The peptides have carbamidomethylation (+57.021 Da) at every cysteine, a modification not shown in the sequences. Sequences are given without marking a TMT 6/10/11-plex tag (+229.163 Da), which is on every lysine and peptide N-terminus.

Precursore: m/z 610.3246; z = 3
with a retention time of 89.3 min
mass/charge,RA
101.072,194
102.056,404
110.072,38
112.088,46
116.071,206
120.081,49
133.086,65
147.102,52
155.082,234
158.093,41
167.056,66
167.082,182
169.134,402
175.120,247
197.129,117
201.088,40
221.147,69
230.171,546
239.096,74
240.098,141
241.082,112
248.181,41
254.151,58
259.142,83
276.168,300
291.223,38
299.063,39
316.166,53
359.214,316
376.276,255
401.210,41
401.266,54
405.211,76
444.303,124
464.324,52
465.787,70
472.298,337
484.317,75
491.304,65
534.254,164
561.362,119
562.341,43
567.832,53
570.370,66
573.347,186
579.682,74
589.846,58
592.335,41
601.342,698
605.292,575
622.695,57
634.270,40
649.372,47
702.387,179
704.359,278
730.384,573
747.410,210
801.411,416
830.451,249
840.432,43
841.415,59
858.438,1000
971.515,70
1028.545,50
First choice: ELEEQLGPVAEETR
Confidence: firm, 99%
Mods: only the fixed ones
Chemical formula: C75[13C]4H130N19[15N]O29
Monoisotopic mass: 1827.9417 Da
Error: +5.6 ppm
Intensity explained: 75%
Backbone bonds with an ion: 12 of 13
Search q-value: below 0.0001
From protein: Apolipoprotein E (Apoe, P08226)
Observed mass: 1827.952 Da
Assigned peaks: [(101.072, "imm. Q"), (102.056, "imm. E"), (112.088, "imm. R-NH3"), (155.082, "internal GP"), (158.093, "y1-NH3"), (169.134, "internal PV-CO"), (175.120, "y1"), (197.129, "internal PV"), (201.088, "internal AE"), (230.171, "tag ion"), (254.151, "internal GPV"), (259.142, "y2-NH3"), (276.168, "y2"), (359.214, "b1"), (401.210, "y7^2"), (405.211, "y3"), (444.303, "a2"), (472.298, "b2"), (534.254, "y4"), (573.347, "a3"), (601.342, "b3"), (605.292, "y5"), (702.387, "a4"), (704.359, "y6"), (730.384, "b4"), (801.411, "y7"), (830.451, "a5"), (840.432, "b5-H2O"), (841.415, "b5-NH3"), (858.438, "b5"), (1028.545, "b7")]

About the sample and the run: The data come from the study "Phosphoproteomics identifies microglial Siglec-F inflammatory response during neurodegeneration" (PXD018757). Sample source (organism): Mus musculus. Conditions of this sample: method: TMT labelled, phosphopeptide enrichment, LC-MS/MS. The sample was digested using trypsin. Acquired with HCD fragmentation.